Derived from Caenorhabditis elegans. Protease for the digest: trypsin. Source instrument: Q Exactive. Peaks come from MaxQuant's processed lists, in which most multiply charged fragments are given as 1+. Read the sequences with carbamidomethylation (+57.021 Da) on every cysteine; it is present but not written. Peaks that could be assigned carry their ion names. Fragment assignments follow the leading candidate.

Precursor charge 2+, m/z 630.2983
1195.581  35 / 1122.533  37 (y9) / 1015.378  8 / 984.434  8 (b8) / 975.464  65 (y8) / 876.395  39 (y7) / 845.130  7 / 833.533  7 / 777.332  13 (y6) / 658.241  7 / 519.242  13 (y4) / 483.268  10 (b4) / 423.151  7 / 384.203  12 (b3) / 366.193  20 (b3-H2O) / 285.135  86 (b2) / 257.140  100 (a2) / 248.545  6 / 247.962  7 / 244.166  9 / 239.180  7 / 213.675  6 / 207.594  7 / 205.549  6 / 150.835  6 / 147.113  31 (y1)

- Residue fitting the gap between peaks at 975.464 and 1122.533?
  The match is phenylalanine (F): gap 147.069, residue mass 147.068.

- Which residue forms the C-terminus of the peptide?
  The residue is lysine (K).

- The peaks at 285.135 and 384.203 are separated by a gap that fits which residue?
  The match is valine (V): gap 99.068, residue mass 99.068.

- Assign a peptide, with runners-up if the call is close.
  #1 HFVVEENEEK (0.99)

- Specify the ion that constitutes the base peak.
  The peak at m/z 257.140 is the ion a2, which here means the first 2 residues (HF), charge 1+, minus CO.

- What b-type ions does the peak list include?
  b2, b3, b4 and b8.

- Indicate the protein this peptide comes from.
  Piwi domain-containing protein (CELE_Y104H12D.2, Q9N5A2), residues 167 to 176.

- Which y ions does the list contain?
  y1, y4, y6, y7, y8 and y9.